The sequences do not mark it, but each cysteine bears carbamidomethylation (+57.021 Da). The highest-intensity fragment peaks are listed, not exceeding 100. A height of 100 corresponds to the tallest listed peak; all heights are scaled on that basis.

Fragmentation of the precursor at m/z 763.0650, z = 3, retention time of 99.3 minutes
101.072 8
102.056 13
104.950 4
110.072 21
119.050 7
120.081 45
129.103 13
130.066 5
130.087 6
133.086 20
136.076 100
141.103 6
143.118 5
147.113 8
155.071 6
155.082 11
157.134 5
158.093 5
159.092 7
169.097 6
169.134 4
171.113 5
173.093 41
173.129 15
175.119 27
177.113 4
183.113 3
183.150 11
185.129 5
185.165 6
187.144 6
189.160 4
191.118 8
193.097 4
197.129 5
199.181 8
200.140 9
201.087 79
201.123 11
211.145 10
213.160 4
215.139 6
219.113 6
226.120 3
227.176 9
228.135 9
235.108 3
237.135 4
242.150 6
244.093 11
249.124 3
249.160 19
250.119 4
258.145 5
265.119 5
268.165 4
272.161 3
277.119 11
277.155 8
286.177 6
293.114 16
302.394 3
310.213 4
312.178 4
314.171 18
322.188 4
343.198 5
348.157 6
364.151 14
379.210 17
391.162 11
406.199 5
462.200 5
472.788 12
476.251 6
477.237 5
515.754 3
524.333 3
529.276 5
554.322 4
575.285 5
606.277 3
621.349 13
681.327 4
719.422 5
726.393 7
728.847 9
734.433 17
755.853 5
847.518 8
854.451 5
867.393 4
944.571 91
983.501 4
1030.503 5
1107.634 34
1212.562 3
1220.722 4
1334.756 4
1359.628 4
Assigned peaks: 102.056 [immonium E] | 120.081 [immonium F] | 136.076 [immonium Y] | 158.093 [y1-NH3] | 173.093 [a2] | 175.119 [y1] | 183.150 [int PI-CO] | 191.118 [int AF-CO] | 199.181 [int IL-CO] | 200.140 [int NI-CO] | 201.087 [b2] | 211.145 [int PI] | 219.113 [int AF] | 227.176 [int IL] | 228.135 [int NI] | 244.093 [int EN] | 249.124 [int FE-CO] | 249.160 [int IY-CO] | 265.119 [int YE-CO] | 277.119 [int FE] | 277.155 [int IY] | 286.177 [a3] | 293.114 [int YE] | 314.171 [b3] | 322.188 [y2] | 348.157 [int EAF] | 364.151 [int YEA] | 379.210 [y3] | 391.162 [int FEN] | 406.199 [int EIY] | 462.200 [int AFEN] | 472.788 [y7^2] | 477.237 [b4] | 554.322 [y8^2] | 606.277 [b5] | 621.349 [y4] | 734.433 [y5] | 847.518 [y6] | 944.571 [y7] | 983.501 [b16^2] | 1107.634 [y8] | 1220.722 [y9] | 1334.756 [y10]
Leading candidate: AEIYEAFENIYPILK(gg)GFR, probability 99%
Mods: a diglycine remnant of ubiquitin on K15
Molecular formula: C108H159N25O30
Calculated monoisotopic mass: 2286.1685 Da
Error: +2.1 ppm
Explained intensity: 68%
Bond coverage: 14 of 17
Protein match: TATA-box-binding protein (TBP, P20226)
Neutral mass: 2286.173 Da
Order not shown by the fragments: A1-E2, A6-E8

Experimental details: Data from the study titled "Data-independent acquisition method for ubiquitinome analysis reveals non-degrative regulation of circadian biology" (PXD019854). organism=Homo sapiens. Conditions of this sample: strain: U2OS; material: cells; treatment: MG132 (proteasome inhibitor); dose: 10 µM; time: 4 h; medium: DMEM with 10% fetal bovine serum; extract: diGly (K-ε-GG) antibody enrichment; fraction: pool P1. Protein digestion was performed with trypsin. Note that the data were acquired on Q Exactive with HCD fragmentation.